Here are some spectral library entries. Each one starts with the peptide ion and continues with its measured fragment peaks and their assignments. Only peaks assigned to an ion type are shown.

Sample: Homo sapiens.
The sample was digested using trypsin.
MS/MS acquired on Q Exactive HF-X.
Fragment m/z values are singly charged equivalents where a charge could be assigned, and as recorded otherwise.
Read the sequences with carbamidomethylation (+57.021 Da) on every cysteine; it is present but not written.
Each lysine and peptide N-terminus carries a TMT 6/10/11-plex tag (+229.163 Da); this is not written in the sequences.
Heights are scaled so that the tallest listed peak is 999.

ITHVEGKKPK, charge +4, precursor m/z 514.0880
110.071 85 immonium H
230.171 412 intact tag
315.260 53 a1
343.255 77 b1
376.277 39 y1
444.303 62 b2
473.330 126 y2
553.368 47 a3
581.363 67 b3
809.475 31 b5
830.589 20 y3
1244.868 114 y5
1373.912 101 y6
1472.981 103 y7
1581.014 22 b8
1610.041 89 y8
1711.088 174 y9
2053.337 999 parent
Est. probability: 0.99

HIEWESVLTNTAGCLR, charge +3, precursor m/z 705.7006
102.055 92 immonium E
110.072 73 immonium H
133.043 136 immonium C(cam)
158.093 69 y1-NH3
159.092 438 immonium W
175.120 380 y1
216.099 107 internal TN
230.171 577 intact tag
339.235 58 a1
367.230 397 b1
480.315 273 b2
505.258 341 y4
576.294 235 y5
609.358 999 b3
677.342 169 y6
767.442 154 a4
774.360 60 y7-NH3
791.386 231 y7
795.437 411 b4
875.408 75 y8-NH3
892.431 358 y8
896.485 63 a5
924.481 395 b5
993.503 742 b6-H2O
1005.518 201 y9
1011.513 165 b6
1092.572 85 b7-H2O
1191.617 64 y11
Est. probability: 0.99

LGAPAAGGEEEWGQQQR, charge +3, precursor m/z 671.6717
101.071 117 immonium Q
102.055 190 immonium E
112.087 46 immonium R-NH3
158.093 97 y1-NH3
159.092 254 immonium W
175.120 366 y1
186.088 55 internal AGG
226.119 169 internal GAP
230.171 999 intact tag
244.094 58 internal GGE
303.179 50 y2
315.260 131 a1
343.255 185 b1
400.277 80 b2
431.238 52 y3
443.319 72 a3
471.315 345 b3
568.367 83 b4
611.410 58 a5
616.318 261 y5
639.405 324 b5
710.443 178 b6
767.463 135 b7
802.398 179 y6
824.487 88 b8
931.442 77 y7
Est. probability: 0.99

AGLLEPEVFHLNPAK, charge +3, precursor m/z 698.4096
102.055 244 immonium E
110.071 999 immonium H
120.081 378 immonium F
230.171 888 intact tag
301.209 55 b1
326.171 80 internal PEV
356.146 353 internal EPE
358.230 55 b2
376.277 886 y1
447.314 92 y2
471.314 155 b3
544.367 572 y3
584.398 178 b4
658.410 268 y4
685.447 54 a5
713.442 559 b5
771.495 115 y5
908.554 61 y6
911.543 56 a7
939.538 315 b7
1010.615 56 a8
1038.606 205 b8
1185.675 174 b9
Est. probability: 0.99

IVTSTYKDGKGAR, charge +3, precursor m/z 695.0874
112.087 26 immonium R-NH3
136.076 51 immonium Y
158.093 19 y1-NH3
175.119 139 y1
230.171 426 intact tag
315.260 85 a1
343.255 134 b1
442.324 56 b2
543.372 22 b3
700.432 33 y5-NH3
717.459 436 y5
815.460 18 y6-NH3
832.486 48 y6
1366.801 151 b8
1540.887 26 y10
1641.937 59 y11
1722.984 27 y12-H2O
1741.006 107 y12
2083.254 999 parent
Est. probability: 0.99